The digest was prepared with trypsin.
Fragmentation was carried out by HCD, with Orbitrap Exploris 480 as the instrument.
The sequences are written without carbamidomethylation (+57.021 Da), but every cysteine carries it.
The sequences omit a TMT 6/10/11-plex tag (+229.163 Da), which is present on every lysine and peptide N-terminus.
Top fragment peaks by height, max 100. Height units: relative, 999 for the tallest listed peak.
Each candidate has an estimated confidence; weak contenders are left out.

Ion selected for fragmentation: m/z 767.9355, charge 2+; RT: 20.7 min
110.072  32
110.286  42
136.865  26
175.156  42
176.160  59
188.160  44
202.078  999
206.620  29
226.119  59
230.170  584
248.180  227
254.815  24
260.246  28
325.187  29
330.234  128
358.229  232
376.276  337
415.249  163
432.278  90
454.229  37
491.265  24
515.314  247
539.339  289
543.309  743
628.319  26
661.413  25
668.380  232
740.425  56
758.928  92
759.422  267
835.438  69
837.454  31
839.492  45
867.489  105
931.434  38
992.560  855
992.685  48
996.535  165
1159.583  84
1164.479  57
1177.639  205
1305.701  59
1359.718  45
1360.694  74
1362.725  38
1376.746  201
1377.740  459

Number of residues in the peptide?
The peptide has 9 residues.

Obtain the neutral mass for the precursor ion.
It is 1533.856 Da, since (m/z − 1.00728) × 2 gives that value.

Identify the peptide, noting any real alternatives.
QGQPQVEYK
Probability correct: 0.99

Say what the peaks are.
226.119 int. QP; 230.170 tag ion; 325.187 int. PQV; 330.234 a1; 358.229 b1; 376.276 y1; 415.249 b2; 454.229 int. PQVE; 515.314 a3; 539.339 y2; 543.309 b3; 668.380 y3; 758.928 parent-H2O 2+; 759.422 parent-NH3 2+; 839.492 a6; 867.489 b6; 992.560 y6; 996.535 b7; 1177.639 y8

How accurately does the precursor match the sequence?
Calculated m/z: 767.9351; error: +0.5 ppm.